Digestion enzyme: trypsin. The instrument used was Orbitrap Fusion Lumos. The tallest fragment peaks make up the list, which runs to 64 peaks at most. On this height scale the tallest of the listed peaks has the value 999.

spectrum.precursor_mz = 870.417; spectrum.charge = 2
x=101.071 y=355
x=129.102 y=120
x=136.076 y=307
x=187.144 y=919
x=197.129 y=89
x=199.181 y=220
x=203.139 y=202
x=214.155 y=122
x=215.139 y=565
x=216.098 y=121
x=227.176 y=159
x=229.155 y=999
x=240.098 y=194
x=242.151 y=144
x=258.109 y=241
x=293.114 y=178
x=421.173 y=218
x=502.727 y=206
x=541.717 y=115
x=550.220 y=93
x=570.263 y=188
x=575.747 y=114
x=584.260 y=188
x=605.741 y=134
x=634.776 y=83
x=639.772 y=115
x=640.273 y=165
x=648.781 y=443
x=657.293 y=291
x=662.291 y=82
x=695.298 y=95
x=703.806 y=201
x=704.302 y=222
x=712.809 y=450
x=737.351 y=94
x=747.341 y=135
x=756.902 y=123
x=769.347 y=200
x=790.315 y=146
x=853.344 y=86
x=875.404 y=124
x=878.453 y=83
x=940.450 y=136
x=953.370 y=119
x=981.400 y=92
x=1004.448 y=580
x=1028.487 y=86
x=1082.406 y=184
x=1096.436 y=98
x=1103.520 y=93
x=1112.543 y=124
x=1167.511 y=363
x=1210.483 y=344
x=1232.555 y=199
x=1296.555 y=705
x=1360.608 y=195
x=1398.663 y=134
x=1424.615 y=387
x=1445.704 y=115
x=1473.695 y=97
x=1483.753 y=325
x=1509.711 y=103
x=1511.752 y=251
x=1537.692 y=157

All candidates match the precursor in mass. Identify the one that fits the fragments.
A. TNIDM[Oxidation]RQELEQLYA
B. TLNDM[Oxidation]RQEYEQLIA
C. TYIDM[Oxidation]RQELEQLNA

Candidate B, TLNDM[Oxidation]RQEYEQLIA.

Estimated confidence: 99%
Assignments:
  101.07 immonium Q
  136.08 immonium Y
  187.14 a2
  197.13 b2-18
  199.18 internal-LI-28
  203.14 y2
  214.16 internal-QL-28
  215.14 b2
  227.18 internal-LI
  240.10 internal-QE-18
  242.15 internal-QL
  258.11 internal-QE
  293.11 internal-EY
  421.17 internal-QEY
  502.73 b8(2+)
  575.75 b9-17(2+)
  584.26 b9(2+)
  639.77 b10-18(2+)
  640.27 b10-17(2+)
  648.78 b10(2+)
  703.81 b11-18(2+)
  704.30 b11-17(2+)
  712.81 b11(2+)
  747.34 b6
  769.35 b12(2+)
  875.40 b7
  940.45 b8-64
  1004.45 b8
  1167.51 b9
  1232.56 b10-64
  1296.56 b10
  1360.61 b11-64
  1424.62 b11
  1473.70 b12-64
  1509.71 a12
  1537.69 b12